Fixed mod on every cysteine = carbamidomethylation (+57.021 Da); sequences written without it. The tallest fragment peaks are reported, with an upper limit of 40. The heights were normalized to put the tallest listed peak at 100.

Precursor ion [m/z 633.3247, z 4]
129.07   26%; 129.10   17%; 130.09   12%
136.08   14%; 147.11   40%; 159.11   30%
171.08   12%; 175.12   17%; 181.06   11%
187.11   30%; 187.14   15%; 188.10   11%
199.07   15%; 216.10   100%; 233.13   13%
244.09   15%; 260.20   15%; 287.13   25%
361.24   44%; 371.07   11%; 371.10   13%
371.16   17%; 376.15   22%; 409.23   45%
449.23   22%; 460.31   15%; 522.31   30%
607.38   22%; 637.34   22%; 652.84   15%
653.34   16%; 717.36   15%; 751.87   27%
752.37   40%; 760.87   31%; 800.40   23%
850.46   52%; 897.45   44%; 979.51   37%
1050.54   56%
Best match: SVSQGHRPVINEESLPYDIPHR
Posterior probability: 99%
Formula: C110H172N34O35; Calculated mass: 2529.2724 Da; Precursor error: -1.1 ppm; Share of listed intensity explained: 43%; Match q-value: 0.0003; Source protein: Receptor-interacting serine/threonine-protein kinase 2 (RIPK2, O43353); Location: 241-262; Precursor neutral mass: 2529.270 Da
Fragment assignments: 175.12 = y1, 409.23 = y3, 522.31 = y4, 637.34 = y5, 800.40 = y6, 897.45 = y7, 449.23 = y7^2, 187.11 = b2, 752.37 = b7, 652.84 = b12^2, 717.36 = b13^2, 760.87 = b14^2, 751.87 = b14-H2O^2, 159.11 = a2, 376.15 = internal PYD, 136.08 = imm. Y, 653.34 = b12^2 isotope

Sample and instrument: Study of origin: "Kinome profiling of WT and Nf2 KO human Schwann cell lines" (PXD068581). In terms of species, the sample is from Homo sapiens. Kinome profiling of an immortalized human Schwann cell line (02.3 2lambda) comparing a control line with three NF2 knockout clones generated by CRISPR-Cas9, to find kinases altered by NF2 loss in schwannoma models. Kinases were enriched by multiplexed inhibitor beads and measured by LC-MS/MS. Experimental condition: strain: hTERT ipn02.3 2lambda Schwann cell line; material: cultured Schwann cells; genotype: NF2 knockout; clone: NF2 knockout clone 3; medium: DMEM with 10% fetal bovine serum; extract: multiplexed kinase inhibitor bead (MIB) enrichment. Digestion protease: trypsin. Spectra were recorded on Q Exactive HF using HCD fragmentation.